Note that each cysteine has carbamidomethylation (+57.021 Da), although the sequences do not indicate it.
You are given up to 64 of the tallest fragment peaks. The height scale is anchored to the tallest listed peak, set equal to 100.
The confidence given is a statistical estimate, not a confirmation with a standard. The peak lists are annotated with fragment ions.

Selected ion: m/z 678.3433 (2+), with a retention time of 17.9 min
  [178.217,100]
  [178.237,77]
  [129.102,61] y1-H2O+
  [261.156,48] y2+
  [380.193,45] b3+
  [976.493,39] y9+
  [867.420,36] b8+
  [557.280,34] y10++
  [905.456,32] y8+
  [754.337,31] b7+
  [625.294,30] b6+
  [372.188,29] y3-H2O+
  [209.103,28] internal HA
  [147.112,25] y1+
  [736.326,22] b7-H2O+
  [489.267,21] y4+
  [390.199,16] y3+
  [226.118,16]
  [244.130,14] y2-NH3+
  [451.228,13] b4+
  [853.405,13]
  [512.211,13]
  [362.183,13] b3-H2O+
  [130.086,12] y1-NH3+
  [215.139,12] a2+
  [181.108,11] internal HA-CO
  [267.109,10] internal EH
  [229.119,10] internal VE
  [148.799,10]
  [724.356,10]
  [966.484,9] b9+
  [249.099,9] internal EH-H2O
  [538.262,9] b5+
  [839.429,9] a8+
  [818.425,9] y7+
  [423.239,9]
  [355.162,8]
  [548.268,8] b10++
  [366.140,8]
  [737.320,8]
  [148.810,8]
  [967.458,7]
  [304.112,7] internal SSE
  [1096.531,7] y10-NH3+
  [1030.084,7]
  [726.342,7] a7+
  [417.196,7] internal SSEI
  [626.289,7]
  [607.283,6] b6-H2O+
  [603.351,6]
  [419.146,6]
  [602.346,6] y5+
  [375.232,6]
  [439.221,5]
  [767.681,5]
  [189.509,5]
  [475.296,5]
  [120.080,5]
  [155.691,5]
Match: LEHASSEIVENK (prob. 99%)
Modifications: none | Formula: C57H94N16O22 | Monoisotopic mass: 1354.6729 Da | Mass error: -0.6 ppm | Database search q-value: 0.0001

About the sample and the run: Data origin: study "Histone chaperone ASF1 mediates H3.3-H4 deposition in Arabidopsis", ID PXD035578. The sample material stems from Arabidopsis thaliana. Sample conditions: strain: Col-0; method: IP-MS, 140 min gradient, Orbitrap. Proteins were proteolysed with trypsin. The peptide ions were fragmented by HCD.